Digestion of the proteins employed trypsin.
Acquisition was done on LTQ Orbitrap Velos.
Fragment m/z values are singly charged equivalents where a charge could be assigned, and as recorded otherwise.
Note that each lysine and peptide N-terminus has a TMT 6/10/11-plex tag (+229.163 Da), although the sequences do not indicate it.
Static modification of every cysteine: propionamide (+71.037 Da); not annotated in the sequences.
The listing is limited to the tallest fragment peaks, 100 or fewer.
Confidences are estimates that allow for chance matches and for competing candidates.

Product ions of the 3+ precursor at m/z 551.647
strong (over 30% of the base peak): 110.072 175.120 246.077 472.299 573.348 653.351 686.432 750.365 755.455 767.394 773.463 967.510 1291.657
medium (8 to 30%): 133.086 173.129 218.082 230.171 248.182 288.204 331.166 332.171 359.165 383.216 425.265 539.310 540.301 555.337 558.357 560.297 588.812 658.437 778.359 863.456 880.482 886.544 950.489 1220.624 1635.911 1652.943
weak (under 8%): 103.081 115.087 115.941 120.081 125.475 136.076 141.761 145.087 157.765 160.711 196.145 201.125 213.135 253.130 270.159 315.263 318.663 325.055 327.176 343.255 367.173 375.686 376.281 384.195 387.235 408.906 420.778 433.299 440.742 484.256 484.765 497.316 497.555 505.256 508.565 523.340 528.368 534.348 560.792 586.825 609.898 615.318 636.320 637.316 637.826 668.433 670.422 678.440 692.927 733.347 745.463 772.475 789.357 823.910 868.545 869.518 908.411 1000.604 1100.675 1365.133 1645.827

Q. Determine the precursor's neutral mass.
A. With 1.00728 as the proton mass, (m/z − 1.00728) × 3 = 1651.919 Da.

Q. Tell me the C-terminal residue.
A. Arginine, written R.

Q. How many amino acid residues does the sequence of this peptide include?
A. Its length is 12 residues.

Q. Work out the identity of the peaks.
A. 110.072 (immonium H) | 173.129 (int LS-CO) | 175.120 (y1) | 201.125 (int LS) | 213.135 (y3²⁺) | 230.171 (whole tag) | 270.159 (y4²⁺) | 288.204 (y2) | 315.263 (a1) | 318.663 (y5-NH3²⁺) | 327.176 (y5²⁺) | 343.255 (b1) | 375.686 (y6-NH3²⁺) | 384.195 (y6²⁺) | 425.265 (y3) | 440.742 (y7²⁺) | 472.299 (b2) | 484.256 (y8²⁺) | 539.310 (y4) | 555.337 (b3-H2O) | 573.348 (b3) | 636.320 (y5-NH3) | 653.351 (y5) | 658.437 (a4) | 686.432 (b4) | 750.365 (y6-NH3) | 755.455 (b5-H2O) | 767.394 (y6) | 773.463 (b5) | 863.456 (y7-NH3) | 868.545 (b6-H2O) | 880.482 (y7) | 886.544 (b6) | 950.489 (y8-NH3) | 967.510 (y8) | 1000.604 (b7) | 1652.943 (prec)

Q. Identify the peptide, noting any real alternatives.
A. LETLSLNNNHLR (prob. 0.99)

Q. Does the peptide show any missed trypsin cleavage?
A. None were missed.

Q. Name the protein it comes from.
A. Leucine-rich repeat-containing protein 57 (Lrrc57, Q9D1G5), residues 87 to 98.